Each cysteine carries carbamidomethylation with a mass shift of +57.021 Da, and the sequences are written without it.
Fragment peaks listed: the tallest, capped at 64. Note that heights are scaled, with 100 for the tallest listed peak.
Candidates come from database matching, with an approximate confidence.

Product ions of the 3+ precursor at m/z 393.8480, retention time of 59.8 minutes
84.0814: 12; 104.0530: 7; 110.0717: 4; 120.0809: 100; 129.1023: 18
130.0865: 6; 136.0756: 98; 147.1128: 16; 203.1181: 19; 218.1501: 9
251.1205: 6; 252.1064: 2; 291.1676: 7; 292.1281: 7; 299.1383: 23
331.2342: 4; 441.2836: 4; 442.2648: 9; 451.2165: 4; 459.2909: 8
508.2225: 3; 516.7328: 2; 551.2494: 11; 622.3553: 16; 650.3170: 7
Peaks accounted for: [(147.1128, "y1"), (291.1676, "y3"), (551.2494, "y5"), (650.3170, "y6"), (451.2165, "y8++"), (516.7328, "y9++"), (129.1023, "y1-H2O"), (130.0865, "y1-NH3"), (508.2225, "y9-NH3++"), (251.1205, "a2"), (84.0814, "Imm-K-NH3"), (104.0530, "Imm-M"), (110.0717, "Imm-H"), (120.0809, "Imm-F")]
ID: FMNHVMESGK [0.99]
Modifications: none
Monoisotopic mass: 1178.5212 Da
Mass error: +0.8 ppm
Matched intensity: 50%
Bond coverage: 6 of 9
Protein match: Small ribosomal subunit protein uS7 (rpsG, Q88QN9)
Neutral mass: 1178.522 Da

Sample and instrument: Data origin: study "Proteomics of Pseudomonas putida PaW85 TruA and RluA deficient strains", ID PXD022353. Source organism: Pseudomonas putida KT2440. Sample conditions: strain: PaW85 (KT2440 isogenic); material: whole cells; genotype: rluA deletion; medium: M9 glucose + casamino acids; time: mid-log phase. The protein sample was treated with trypsin for digestion. The mass spectrometer used for acquisition was LTQ Orbitrap XL.